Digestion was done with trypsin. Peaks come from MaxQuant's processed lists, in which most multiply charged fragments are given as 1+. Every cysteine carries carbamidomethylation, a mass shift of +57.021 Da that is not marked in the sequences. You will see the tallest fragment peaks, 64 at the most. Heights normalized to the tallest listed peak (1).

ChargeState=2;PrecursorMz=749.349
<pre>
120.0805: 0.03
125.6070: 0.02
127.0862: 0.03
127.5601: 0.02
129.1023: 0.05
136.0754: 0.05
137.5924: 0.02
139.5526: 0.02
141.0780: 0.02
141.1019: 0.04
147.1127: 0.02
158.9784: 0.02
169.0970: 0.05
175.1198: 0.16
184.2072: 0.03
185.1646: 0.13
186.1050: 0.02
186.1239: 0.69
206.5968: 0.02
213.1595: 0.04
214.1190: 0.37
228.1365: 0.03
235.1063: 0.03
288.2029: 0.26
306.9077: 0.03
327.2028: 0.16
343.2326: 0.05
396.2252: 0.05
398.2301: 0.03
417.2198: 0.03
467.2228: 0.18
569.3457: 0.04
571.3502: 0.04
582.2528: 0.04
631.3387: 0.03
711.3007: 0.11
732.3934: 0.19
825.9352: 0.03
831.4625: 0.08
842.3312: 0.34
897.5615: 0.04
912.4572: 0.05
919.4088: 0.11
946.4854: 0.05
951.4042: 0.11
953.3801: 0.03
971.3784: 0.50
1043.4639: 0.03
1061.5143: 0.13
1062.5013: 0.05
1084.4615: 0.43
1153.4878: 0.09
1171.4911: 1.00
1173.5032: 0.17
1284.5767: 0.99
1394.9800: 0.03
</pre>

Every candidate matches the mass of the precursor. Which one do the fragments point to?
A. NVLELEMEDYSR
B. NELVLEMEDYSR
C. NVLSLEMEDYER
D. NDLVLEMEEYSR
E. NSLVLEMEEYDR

The peptide is NVLSLEMEDYER (C).

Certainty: almost certain
Assigned peaks:
136.0754,imm. Y
175.1198,y1
185.1646,int VL-28
186.1239,a2
213.1595,int VL
214.1190,b2
327.2028,b3
396.2252,b4-18
467.2228,y3
582.2528,y4
711.3007,y5
842.3312,y6
971.3784,y7
1084.4615,y8
1153.4878,y9-18
1171.4911,y9
1284.5767,y10